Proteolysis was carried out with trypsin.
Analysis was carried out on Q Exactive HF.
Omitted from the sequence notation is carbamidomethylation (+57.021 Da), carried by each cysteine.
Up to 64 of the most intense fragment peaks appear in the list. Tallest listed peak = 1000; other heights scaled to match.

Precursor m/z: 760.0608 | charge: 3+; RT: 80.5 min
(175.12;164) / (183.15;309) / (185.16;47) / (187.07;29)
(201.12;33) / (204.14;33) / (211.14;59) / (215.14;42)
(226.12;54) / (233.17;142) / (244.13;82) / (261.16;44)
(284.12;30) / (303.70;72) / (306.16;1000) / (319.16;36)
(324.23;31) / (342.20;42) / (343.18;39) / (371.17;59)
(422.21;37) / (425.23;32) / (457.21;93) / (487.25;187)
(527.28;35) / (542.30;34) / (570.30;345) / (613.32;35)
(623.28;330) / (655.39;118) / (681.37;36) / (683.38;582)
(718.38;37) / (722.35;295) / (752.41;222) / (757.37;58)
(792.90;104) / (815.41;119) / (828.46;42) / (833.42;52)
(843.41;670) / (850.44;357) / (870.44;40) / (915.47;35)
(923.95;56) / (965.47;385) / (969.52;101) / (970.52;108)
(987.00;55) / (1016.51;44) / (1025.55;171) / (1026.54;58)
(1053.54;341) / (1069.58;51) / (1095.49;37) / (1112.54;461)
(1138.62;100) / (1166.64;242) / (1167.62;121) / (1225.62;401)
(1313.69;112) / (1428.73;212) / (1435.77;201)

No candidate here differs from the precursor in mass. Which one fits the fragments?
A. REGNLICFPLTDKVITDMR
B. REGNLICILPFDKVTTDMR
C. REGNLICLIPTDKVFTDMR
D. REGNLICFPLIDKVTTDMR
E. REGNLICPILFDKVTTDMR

(E)
Count of matched b and y ions: 11 for A, 21 for B, 14 for C, 18 for D and 24 for E.

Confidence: 0.99
Fragment matches:
175.12 y1
183.15 int. PI-CO
187.07 int. EG
201.12 int. VT
211.14 int. PI
233.17 int. LF-CO
244.13 int. DK
261.16 int. LF
306.16 y2
324.23 int. PIL
342.20 b6++
371.17 int. ICP
422.21 b7++
457.21 b4
527.28 b9++
542.30 a5
570.30 b5
613.32 y10++
623.28 y5
655.39 a6
683.38 b6
718.38 y12++
722.35 y6
828.46 b14++
833.42 y7-NH3
843.41 b7
850.44 y7
965.47 y8
987.00 b17++
1025.55 a9
1053.54 b9
1112.54 y9
1166.64 b10
1225.62 y10
1313.69 b11
1428.73 b12
1435.77 y12